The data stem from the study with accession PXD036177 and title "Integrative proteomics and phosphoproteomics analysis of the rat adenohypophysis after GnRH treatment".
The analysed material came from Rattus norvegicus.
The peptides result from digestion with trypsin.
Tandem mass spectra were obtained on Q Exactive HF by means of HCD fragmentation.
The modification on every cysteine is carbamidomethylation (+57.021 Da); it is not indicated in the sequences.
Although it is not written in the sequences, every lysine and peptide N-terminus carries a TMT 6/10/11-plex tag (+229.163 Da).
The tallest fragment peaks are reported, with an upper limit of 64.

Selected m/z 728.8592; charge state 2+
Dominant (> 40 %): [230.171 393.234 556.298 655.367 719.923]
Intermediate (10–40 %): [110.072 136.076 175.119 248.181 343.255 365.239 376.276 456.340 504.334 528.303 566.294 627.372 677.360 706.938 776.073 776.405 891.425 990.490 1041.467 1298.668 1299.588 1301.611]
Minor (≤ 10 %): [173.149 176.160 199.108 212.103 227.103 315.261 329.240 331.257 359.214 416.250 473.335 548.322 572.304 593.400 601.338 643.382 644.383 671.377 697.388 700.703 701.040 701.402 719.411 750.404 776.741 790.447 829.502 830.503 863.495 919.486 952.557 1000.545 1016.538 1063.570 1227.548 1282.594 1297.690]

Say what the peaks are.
[(175.119, "y1 +R"), (566.294, "y4 +VYE"), (1041.467, "y8"), (416.250, "b1 +W"), (891.425, "b5"), (990.490, "b6 +V"), (1282.594, "b8 +YE"), (136.076, "imm(Y)"), (230.171, "intact tag")]

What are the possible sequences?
{"WTCVDVYER": "99%"}

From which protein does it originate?
TSC22 domain family protein 4 (Tsc22d4, Q3B8N7), residues 90 to 98.